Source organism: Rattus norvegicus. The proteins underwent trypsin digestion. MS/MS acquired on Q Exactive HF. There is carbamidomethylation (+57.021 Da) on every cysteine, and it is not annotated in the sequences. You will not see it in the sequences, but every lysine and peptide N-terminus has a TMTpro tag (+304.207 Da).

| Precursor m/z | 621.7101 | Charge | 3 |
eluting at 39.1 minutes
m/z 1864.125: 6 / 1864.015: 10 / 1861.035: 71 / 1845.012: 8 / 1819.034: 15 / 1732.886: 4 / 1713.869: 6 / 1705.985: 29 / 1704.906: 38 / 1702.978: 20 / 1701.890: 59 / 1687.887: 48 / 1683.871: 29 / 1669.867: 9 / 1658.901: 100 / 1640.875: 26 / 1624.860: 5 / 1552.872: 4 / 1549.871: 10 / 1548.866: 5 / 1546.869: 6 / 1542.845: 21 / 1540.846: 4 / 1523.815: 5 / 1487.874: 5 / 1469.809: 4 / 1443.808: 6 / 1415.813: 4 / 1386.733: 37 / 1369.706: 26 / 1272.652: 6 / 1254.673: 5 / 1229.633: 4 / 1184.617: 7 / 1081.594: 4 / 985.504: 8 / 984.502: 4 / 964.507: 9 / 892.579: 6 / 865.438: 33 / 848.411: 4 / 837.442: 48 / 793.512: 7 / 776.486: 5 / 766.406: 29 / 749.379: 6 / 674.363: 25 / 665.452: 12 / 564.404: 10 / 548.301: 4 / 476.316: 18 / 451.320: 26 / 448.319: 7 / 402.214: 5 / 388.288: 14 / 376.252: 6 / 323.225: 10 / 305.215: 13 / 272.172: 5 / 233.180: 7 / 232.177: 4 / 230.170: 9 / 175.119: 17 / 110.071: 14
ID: AFQEEAKK
Posterior probability: 80%
Interpreted peaks: y(1) +K = 451.320, y(7) = 1487.874, b(1) +A = 376.252, intact tag = 305.215